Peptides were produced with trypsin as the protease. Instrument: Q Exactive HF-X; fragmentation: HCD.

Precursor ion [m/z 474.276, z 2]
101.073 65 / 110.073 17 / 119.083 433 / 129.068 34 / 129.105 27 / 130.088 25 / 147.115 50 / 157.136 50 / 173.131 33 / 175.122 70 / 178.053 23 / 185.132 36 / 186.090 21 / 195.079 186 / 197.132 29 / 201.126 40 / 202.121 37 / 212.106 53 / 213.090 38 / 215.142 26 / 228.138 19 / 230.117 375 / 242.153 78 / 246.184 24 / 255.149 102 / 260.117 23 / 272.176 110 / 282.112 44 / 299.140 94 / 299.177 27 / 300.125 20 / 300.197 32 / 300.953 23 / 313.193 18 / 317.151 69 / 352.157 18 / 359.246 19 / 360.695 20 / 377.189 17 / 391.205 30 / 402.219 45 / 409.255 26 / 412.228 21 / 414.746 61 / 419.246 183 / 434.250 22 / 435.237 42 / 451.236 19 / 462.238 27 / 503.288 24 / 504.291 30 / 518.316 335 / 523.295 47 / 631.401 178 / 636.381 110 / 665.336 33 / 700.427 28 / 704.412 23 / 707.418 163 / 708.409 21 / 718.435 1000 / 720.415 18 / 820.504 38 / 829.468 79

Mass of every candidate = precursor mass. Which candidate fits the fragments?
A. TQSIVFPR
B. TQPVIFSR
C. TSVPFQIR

A
Tally of matched b and y ions: 8 for A, 3 for B and 1 for C.

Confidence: 0.99
Peak assignments:
y(1): 175.122
y(2): 272.176
y(3): 419.246
y(4): 518.316
y(5): 631.401
y(6): 718.435
b(2): 230.117
b(3): 317.151
y(2)-NH3: 255.149
y(3)-NH3: 402.219
y(6)-H2O: 700.427
y(7)-NH3: 829.468
y(7)-H2O^2: 414.746
b(2)-H2O: 212.106
b(2)-NH3: 213.090
b(3)-H2O: 299.140
b(3)-NH3: 300.125
b(4)-H2O: 412.228
a(2): 202.121
int SI-CO: 173.131
int SI: 201.126
int SIV: 300.197
imm(Q): 101.073
Further peaks fit a co-eluting peptide: GALAINYVK, charge 2, m/z 474.79; its peaks: b(2) 129.068, y(1) 147.115, b(3) 242.153, y(2) 246.184, b(4) 313.193, y(4) 523.295, y(5) 636.381, y(6) 707.418, y(7) 820.504